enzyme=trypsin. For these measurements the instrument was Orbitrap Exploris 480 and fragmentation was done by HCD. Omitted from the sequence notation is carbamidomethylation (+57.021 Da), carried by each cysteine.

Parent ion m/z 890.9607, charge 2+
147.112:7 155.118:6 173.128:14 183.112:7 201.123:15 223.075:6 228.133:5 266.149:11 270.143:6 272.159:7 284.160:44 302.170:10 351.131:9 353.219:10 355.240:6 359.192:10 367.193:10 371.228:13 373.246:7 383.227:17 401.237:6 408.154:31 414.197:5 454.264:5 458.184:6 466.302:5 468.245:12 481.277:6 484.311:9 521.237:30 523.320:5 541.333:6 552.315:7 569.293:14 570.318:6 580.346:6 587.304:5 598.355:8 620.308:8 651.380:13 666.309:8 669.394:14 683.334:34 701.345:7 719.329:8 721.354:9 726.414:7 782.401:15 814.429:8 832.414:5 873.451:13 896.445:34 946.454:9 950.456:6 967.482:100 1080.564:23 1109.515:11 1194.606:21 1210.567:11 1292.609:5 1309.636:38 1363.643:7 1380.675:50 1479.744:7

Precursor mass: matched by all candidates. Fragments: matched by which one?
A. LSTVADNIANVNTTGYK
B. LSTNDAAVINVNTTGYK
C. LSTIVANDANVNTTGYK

The answer is A. Matches among the b and y ions: 19 for A, 10 for B and 12 for C.

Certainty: 0.99
Fragment ions:
147.112 → y1
173.128 → a2
183.112 → b2-H2O
201.123 → b2
272.159 → internal TVA
284.160 → b3-H2O
302.170 → b3
359.192 → internal STVA
367.193 → y3
373.246 → a4
383.227 → b4-H2O
401.237 → b4
414.197 → internal ADNI
454.264 → b5-H2O
468.245 → y4
569.293 → y5
587.304 → b6
666.309 → y6-NH3
683.334 → y6
701.345 → b7
782.401 → y7
814.429 → b8
896.445 → y8
950.456 → y9-NH3
967.482 → y9
1080.564 → y10
1194.606 → y11
1292.609 → y12-NH3
1309.636 → y12
1363.643 → y13-NH3
1380.675 → y13
1479.744 → y14
Probable second peptide in the scan: INDDLTYNLSEEQAR/2 at m/z 890.91, with b2 228.133, b4 458.184, y6 719.329, y7 832.414, y8 946.454, y9 1109.515, y10 1210.567